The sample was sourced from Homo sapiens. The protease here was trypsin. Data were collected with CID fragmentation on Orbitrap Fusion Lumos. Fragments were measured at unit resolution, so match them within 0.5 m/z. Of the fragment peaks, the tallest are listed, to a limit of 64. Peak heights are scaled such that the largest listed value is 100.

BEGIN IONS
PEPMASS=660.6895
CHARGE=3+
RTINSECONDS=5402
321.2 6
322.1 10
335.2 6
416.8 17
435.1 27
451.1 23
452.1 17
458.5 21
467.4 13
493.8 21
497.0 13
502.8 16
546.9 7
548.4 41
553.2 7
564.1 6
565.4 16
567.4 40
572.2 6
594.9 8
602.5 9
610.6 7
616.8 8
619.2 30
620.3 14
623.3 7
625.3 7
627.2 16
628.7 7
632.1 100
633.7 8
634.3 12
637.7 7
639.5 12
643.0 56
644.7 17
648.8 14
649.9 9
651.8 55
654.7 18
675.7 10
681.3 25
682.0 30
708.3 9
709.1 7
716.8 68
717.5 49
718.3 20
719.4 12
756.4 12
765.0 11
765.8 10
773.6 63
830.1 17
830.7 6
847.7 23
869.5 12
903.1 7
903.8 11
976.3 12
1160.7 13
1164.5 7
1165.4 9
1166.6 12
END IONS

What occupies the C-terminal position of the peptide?
R (arginine).

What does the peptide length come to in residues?
15 residues long.

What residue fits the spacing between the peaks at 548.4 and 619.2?
The difference is 70.8, which corresponds to alanine (A), residue mass 71.0.

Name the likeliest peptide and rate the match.
[+304.2071]-HAGVYTAEEVALIM[+15.9949]R 99%

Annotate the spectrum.
322.1 (y2) | 335.2 (b4++) | 416.8 (b5++) | 435.1 (y3) | 467.4 (b6++) | 493.8 (b7-H2O++) | 502.8 (b7++) | 548.4 (y4) | 567.4 (b8++) | 619.2 (y5) | 620.3 (y5 isotope) | 632.1 (b9++) | 654.7 (prec-H2O+++) | 681.3 (b10++) | 716.8 (b11++) | 773.6 (b12++) | 830.1 (b13++) | 903.8 (b14++) | 976.3 (y8)

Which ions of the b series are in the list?
b4, b5, b6, b7, b8, b9, b10, b11, b12, b13 and b14.

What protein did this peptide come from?
KAT8 regulatory NSL complex subunit 2 (KANSL2, Q9H9L4), residues 183 to 197.

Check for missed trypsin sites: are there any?
Missed cleavages: none.

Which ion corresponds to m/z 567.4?
m/z 567.4 corresponds to b8++, i.e. the first 8 residues (HAGVYTAE), charge 2+.